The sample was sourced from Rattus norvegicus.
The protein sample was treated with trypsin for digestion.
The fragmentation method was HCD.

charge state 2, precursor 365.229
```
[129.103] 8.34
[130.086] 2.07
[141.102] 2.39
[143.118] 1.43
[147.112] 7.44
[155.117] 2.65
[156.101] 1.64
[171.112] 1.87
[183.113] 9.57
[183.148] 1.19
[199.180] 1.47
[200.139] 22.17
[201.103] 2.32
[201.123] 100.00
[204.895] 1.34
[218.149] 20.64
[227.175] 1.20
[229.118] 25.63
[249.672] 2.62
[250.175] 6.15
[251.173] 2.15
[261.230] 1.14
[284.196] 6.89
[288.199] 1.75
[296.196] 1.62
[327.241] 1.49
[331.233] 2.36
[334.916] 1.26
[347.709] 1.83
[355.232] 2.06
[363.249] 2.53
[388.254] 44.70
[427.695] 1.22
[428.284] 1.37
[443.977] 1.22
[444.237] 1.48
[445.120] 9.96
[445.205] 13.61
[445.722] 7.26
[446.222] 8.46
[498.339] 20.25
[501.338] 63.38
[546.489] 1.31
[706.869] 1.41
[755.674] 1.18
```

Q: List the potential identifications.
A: DLIGIAK (0.95)

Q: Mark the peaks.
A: 129.103 = y1-H2O | 130.086 = y1-NH3 | 143.118 = internal-IG-CO | 147.112 = y1 | 171.112 = internal-IG | 199.180 = internal-LI-CO | 200.139 = y2-H2O | 201.123 = a2 | 218.149 = y2 | 227.175 = internal-LI | 229.118 = b2 | 251.173 = y5^2 | 284.196 = internal-LIG | 331.233 = y3 | 355.232 = internal-IGIA | 388.254 = y4 | 501.338 = y5